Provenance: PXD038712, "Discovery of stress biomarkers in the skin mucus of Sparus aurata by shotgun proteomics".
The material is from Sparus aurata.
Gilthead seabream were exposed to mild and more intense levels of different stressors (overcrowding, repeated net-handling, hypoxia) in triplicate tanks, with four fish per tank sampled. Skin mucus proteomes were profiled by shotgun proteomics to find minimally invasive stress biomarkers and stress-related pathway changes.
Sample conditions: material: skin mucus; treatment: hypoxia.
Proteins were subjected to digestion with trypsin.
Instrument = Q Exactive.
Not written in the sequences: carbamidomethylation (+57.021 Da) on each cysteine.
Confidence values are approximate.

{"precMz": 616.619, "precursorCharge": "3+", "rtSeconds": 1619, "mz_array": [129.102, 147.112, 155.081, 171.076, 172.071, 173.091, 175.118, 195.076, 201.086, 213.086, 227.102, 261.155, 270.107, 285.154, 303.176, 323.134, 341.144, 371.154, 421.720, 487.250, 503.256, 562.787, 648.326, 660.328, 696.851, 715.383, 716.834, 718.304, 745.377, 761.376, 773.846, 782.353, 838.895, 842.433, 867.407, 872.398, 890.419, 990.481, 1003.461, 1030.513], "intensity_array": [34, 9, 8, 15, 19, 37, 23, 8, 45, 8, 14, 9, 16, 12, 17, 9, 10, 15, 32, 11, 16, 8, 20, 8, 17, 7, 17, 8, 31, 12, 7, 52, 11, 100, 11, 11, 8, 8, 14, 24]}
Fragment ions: y1-H2O 129.102, y1 147.112, b2 172.071, b3 285.154, y11²⁺ 716.834, y6 761.376, y12-NH3²⁺ 773.846, y12²⁺ 782.353, y13²⁺ 838.895, y14²⁺ 867.407, y7 890.419
Putative IDs:
1) NGLMERQEEEEERAK, 0.90
Mods: none; Monoisotopic mass: 1846.8479 Da; Matched intensity: 26%; Backbone bonds with an ion: 7 of 14; Source protein: Myosin-10-like (myh14, A0A671X9Y8); Protein positions: 1406-1420; Organism: Sparus aurata; Neutral mass: 1846.835 Da
Likely interfering peptide: AESTPEIAEQR (2+, m/z 615.80): y1 175.118, b2 201.086, y2 303.176, y4 503.256, y6 745.377, y7 842.433, y9 1030.513